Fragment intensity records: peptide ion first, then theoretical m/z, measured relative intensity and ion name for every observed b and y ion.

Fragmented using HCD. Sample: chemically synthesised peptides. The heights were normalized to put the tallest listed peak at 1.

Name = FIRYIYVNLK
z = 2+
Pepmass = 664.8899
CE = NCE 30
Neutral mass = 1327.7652
147.113,0.533 = y1
260.197,0.403 = y2
261.160,0.050 = b2
347.208,0.011 = b5(2+)
374.240,0.284 = y3
417.261,0.099 = b3
428.739,0.071 = b6(2+)
473.308,0.079 = y4
478.274,0.050 = b7(2+)
534.814,0.012 = y8(2+)
535.295,0.132 = b8(2+)
580.324,0.055 = b4
591.837,0.060 = b9(2+)
636.372,0.087 = y5
693.408,0.225 = b5
749.456,0.016 = y6
856.472,0.508 = b6
912.519,0.070 = y7
955.540,0.613 = b7
1068.620,0.019 = y8
1069.583,1.000 = b8
1182.667,0.316 = b9

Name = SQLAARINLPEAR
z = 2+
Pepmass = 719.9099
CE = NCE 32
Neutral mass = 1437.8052
175.119,0.384 = y1
216.098,0.378 = b2
246.156,1.000 = y2
329.182,0.181 = b3
400.219,0.050 = b4
471.256,0.019 = b5
472.251,0.187 = y4
484.288,0.017 = b9(2+)
484.785,0.022 = y8(2+)
520.304,0.015 = y9(2+)
555.823,0.025 = y10(2+)
585.336,0.065 = y5
612.365,0.024 = y11(2+)
627.357,0.068 = b6
699.378,0.150 = y6
740.441,0.028 = b7
812.462,0.160 = y7
854.484,0.070 = b8
967.568,0.231 = b9
968.564,0.092 = y8
1039.601,0.014 = y9
1193.664,0.641 = b11
1264.701,0.143 = b12

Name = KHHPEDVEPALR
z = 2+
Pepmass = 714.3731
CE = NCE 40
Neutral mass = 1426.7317
175.119,0.301 = y1
266.161,0.182 = b2
403.220,0.187 = b3
456.293,0.341 = y4
684.404,0.248 = y6
799.431,0.116 = y7
928.473,0.131 = y8
1025.526,1.000 = y9
1162.585,0.156 = y10

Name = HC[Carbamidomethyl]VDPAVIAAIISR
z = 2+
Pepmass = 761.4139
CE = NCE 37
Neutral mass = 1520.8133
175.119,0.074 = y1
262.151,0.020 = y2
298.097,0.430 = b2
375.235,0.026 = y3
390.179,0.005 = b7(2+)
397.165,0.071 = b3
446.721,0.012 = b8(2+)
488.319,0.025 = y4
512.192,0.174 = b4
559.356,0.032 = y5
630.393,0.067 = y6
680.282,0.021 = b6
743.477,0.103 = y7
779.350,0.033 = b7
842.546,0.063 = y8
892.435,0.007 = b8
913.583,0.052 = y9
963.472,0.004 = b9
1010.636,1.000 = y10
1034.509,0.006 = b10
1125.663,0.187 = y11
1224.731,0.164 = y12
1384.762,0.130 = y13